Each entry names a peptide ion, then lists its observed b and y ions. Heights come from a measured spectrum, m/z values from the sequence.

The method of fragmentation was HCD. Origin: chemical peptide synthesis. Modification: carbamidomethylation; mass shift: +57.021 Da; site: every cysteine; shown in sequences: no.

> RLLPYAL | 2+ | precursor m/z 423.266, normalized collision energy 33
- mass 132.102 relInt 609 ion y1
- mass 203.139 relInt 250 ion y2
- mass 240.668 relInt 40 ion b4 2+
- mass 270.192 relInt 70 ion b2
- mass 383.277 relInt 959 ion b3
- mass 463.255 relInt 20 ion y4
- mass 480.329 relInt 70 ion b4
- mass 643.393 relInt 999 ion b5
- mass 714.430 relInt 480 ion b6

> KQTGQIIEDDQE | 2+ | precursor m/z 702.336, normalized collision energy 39
- mass 148.060 relInt 460 ion y1
- mass 257.161 relInt 240 ion b2
- mass 276.119 relInt 140 ion y2
- mass 358.208 relInt 190 ion b3
- mass 391.146 relInt 40 ion y3
- mass 415.230 relInt 120 ion b4
- mass 506.173 relInt 20 ion y4
- mass 507.267 relInt 20 ion b9 2+
- mass 543.289 relInt 549 ion b5
- mass 656.373 relInt 999 ion b6
- mass 769.457 relInt 320 ion b7
- mass 898.499 relInt 60 ion b8
- mass 1013.526 relInt 60 ion b9
- mass 1128.553 relInt 80 ion b10

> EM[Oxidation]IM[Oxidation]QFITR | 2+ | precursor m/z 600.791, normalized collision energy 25
- mass 175.119 relInt 280 ion y1
- mass 276.167 relInt 999 ion y2
- mass 277.085 relInt 410 ion b2
- mass 389.251 relInt 669 ion y3
- mass 390.169 relInt 110 ion b3
- mass 406.210 relInt 220 ion y6 2+
- mass 462.752 relInt 579 ion y7 2+
- mass 536.270 relInt 130 ion y8 2+
- mass 536.319 relInt 729 ion y4
- mass 537.205 relInt 40 ion b4
- mass 664.378 relInt 979 ion y5
- mass 665.263 relInt 20 ion b5
- mass 811.413 relInt 809 ion y6
- mass 812.332 relInt 30 ion b6
- mass 924.497 relInt 589 ion y7
- mass 925.416 relInt 20 ion b7

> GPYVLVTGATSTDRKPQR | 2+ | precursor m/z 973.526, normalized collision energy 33
- mass 155.081 relInt 285 ion b2
- mass 175.119 relInt 428 ion y1
- mass 318.145 relInt 999 ion b3
- mass 400.230 relInt 571 ion y3
- mass 417.213 relInt 571 ion b4
- mass 528.325 relInt 428 ion y4
- mass 530.297 relInt 428 ion b5
- mass 684.426 relInt 999 ion y5
- mass 814.958 relInt 143 ion y15 2+
- mass 1317.687 relInt 285 ion y12
- mass 1529.839 relInt 143 ion y14
- mass 1546.822 relInt 143 ion b15
- mass 1771.934 relInt 143 ion b17

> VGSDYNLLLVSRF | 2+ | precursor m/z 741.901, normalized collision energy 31
- mass 157.097 relInt 160 ion b2
- mass 244.129 relInt 60 ion b3
- mass 322.187 relInt 90 ion y2
- mass 359.156 relInt 170 ion b4
- mass 409.219 relInt 569 ion y3
- mass 508.288 relInt 609 ion y4
- mass 522.219 relInt 70 ion b5
- mass 621.372 relInt 969 ion y5
- mass 636.262 relInt 50 ion b6
- mass 659.362 relInt 20 ion b12 2+
- mass 734.456 relInt 999 ion y6
- mass 749.346 relInt 90 ion b7
- mass 847.540 relInt 460 ion y7
- mass 862.430 relInt 70 ion b8
- mass 961.583 relInt 579 ion y8
- mass 975.515 relInt 60 ion b9
- mass 1124.646 relInt 280 ion y9
- mass 1239.673 relInt 140 ion y10
- mass 1326.705 relInt 100 ion y11
- mass 1383.727 relInt 170 ion y12

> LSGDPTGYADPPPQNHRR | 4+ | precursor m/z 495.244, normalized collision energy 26
- mass 175.119 relInt 10 ion y1
- mass 201.123 relInt 30 ion b2
- mass 334.518 relInt 120 ion y8 3+
- mass 373.172 relInt 30 ion b4
- mass 404.220 relInt 20 ion y6 2+
- mass 452.747 relInt 90 ion y7 2+
- mass 501.273 relInt 999 ion y8 2+
- mass 535.934 relInt 20 ion y14 3+
- mass 558.786 relInt 60 ion y9 2+
- mass 571.272 relInt 20 ion b6
- mass 594.305 relInt 60 ion y10 2+
- mass 628.294 relInt 140 ion b7
- mass 675.837 relInt 10 ion y11 2+
- mass 704.347 relInt 30 ion y12 2+
- mass 791.357 relInt 80 ion b8
- mass 977.421 relInt 10 ion b10

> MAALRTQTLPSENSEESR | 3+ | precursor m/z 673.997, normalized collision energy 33
- mass 175.119 relInt 40 ion y1
- mass 203.085 relInt 110 ion b2
- mass 262.151 relInt 70 ion y2
- mass 274.122 relInt 60 ion b3
- mass 386.710 relInt 30 ion b7 2+
- mass 391.194 relInt 60 ion y3
- mass 437.234 relInt 80 ion b8 2+
- mass 517.723 relInt 370 ion y9 2+
- mass 520.236 relInt 40 ion y4
- mass 543.307 relInt 30 ion b5
- mass 574.265 relInt 30 ion y10 2+
- mass 607.268 relInt 80 ion y5
- mass 644.355 relInt 20 ion b6
- mass 721.311 relInt 180 ion y6
- mass 772.413 relInt 50 ion b7
- mass 817.392 relInt 30 ion y14 2+
- mass 850.354 relInt 130 ion y7
- mass 873.461 relInt 360 ion b8
- mass 873.935 relInt 30 ion y15 2+
- mass 909.453 relInt 230 ion y16 2+
- mass 937.386 relInt 260 ion y8
- mass 944.972 relInt 140 ion y17 2+
- mass 986.545 relInt 360 ion b9
- mass 1034.438 relInt 999 ion y9
- mass 1147.523 relInt 20 ion y10

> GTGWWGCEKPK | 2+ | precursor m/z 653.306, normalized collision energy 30
- mass 147.113 relInt 40 ion y1
- mass 159.076 relInt 60 ion b2
- mass 244.166 relInt 350 ion y2
- mass 372.261 relInt 110 ion y3
- mass 402.177 relInt 160 ion b4
- mass 452.721 relInt 120 ion y7 2+
- mass 501.303 relInt 40 ion y4
- mass 545.761 relInt 140 ion y8 2+
- mass 574.271 relInt 410 ion y9 2+
- mass 588.257 relInt 80 ion b5
- mass 624.795 relInt 80 ion y10 2+
- mass 645.278 relInt 20 ion b6
- mass 718.355 relInt 909 ion y6
- mass 904.435 relInt 999 ion y7
- mass 934.351 relInt 20 ion b8
- mass 1090.514 relInt 50 ion y8
- mass 1147.535 relInt 140 ion y9

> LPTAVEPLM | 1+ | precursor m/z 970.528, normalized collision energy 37
- mass 150.058 relInt 130 ion y1
- mass 211.144 relInt 960 ion b2
- mass 263.142 relInt 454 ion y2
- mass 312.192 relInt 584 ion b3
- mass 360.195 relInt 402 ion y3
- mass 383.229 relInt 999 ion b4
- mass 482.297 relInt 272 ion b5
- mass 611.340 relInt 143 ion b6
- mass 708.393 relInt 52 ion b7

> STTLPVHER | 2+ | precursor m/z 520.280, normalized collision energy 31
- mass 175.119 relInt 30 ion y1
- mass 189.087 relInt 50 ion b2
- mass 290.135 relInt 90 ion b3
- mass 304.162 relInt 20 ion y2
- mass 319.174 relInt 200 ion y5 2+
- mass 375.716 relInt 50 ion y6 2+
- mass 403.219 relInt 10 ion b4
- mass 426.240 relInt 20 ion y7 2+
- mass 441.220 relInt 50 ion y3
- mass 476.764 relInt 10 ion y8 2+
- mass 540.289 relInt 40 ion y4
- mass 637.342 relInt 999 ion y5
- mass 750.426 relInt 100 ion y6
- mass 851.473 relInt 150 ion y7

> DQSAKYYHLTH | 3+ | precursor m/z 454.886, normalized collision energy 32
- mass 129.066 relInt 70 ion y2 2+
- mass 156.077 relInt 999 ion y1
- mass 244.093 relInt 300 ion b2
- mass 254.137 relInt 180 ion y4 2+
- mass 257.124 relInt 380 ion y2
- mass 331.125 relInt 30 ion b3
- mass 335.669 relInt 50 ion y5 2+
- mass 370.208 relInt 260 ion y3
- mass 402.162 relInt 10 ion b4
- mass 417.201 relInt 170 ion y6 2+
- mass 481.248 relInt 190 ion y7 2+
- mass 507.267 relInt 240 ion y4
- mass 516.767 relInt 120 ion y8 2+
- mass 530.257 relInt 10 ion b5
- mass 560.283 relInt 310 ion y9 2+
- mass 670.331 relInt 160 ion y5
- mass 693.320 relInt 40 ion b6
- mass 833.394 relInt 180 ion y6
- mass 961.489 relInt 30 ion y7

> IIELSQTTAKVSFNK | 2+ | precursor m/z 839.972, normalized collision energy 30
- mass 147.113 relInt 150 ion y1
- mass 227.175 relInt 759 ion b2
- mass 261.156 relInt 200 ion y2
- mass 356.218 relInt 999 ion b3
- mass 408.224 relInt 120 ion y3
- mass 469.302 relInt 170 ion b4
- mass 495.256 relInt 400 ion y4
- mass 556.334 relInt 70 ion b5
- mass 562.309 relInt 70 ion y10 2+
- mass 594.325 relInt 210 ion y5
- mass 605.825 relInt 230 ion y11 2+
- mass 662.367 relInt 300 ion y12 2+
- mass 722.420 relInt 170 ion y6
- mass 726.888 relInt 639 ion y13 2+
- mass 783.430 relInt 290 ion y14 2+
- mass 785.440 relInt 30 ion b7
- mass 793.457 relInt 220 ion y7
- mass 894.504 relInt 320 ion y8
- mass 957.525 relInt 30 ion b9
- mass 995.552 relInt 549 ion y9
- mass 1123.611 relInt 300 ion y10
- mass 1184.688 relInt 170 ion b11
- mass 1210.643 relInt 869 ion y11
- mass 1323.727 relInt 280 ion y12
- mass 1452.769 relInt 370 ion y13